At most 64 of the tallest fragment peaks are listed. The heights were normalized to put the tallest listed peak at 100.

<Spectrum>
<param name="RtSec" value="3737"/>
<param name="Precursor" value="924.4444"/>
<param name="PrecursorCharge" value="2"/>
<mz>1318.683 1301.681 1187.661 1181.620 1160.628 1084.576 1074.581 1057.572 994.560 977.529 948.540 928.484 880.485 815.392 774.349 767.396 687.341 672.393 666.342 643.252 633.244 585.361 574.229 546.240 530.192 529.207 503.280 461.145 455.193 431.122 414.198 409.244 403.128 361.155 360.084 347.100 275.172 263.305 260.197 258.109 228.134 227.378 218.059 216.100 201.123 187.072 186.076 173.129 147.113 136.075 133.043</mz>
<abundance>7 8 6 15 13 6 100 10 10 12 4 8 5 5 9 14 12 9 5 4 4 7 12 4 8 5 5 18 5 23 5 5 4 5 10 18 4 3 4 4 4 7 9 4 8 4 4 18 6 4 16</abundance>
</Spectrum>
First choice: C[Pyro-carbamidomethyl]DTAVGTPDYISPEVLK (70%); another sequence or form (30%)
Observed mass: 1846.874 Da
Fragment matches: 136.075: imm Y; 147.113: y1; 228.134: internal AVG; 260.197: y2; 360.084: b3; 403.128: a4; 431.122: b4; 530.192: b5; 585.361: y5; 672.393: y6; 948.540: y8; 1160.628: y10; 1318.683: y12

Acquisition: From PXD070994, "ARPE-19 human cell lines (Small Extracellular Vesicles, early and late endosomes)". Source organism: Homo sapiens. The sample: strain: ARPE-19; material: late endosomes; genotype: wild type. The proteins underwent trypsin digestion. Run on Q Exactive HF.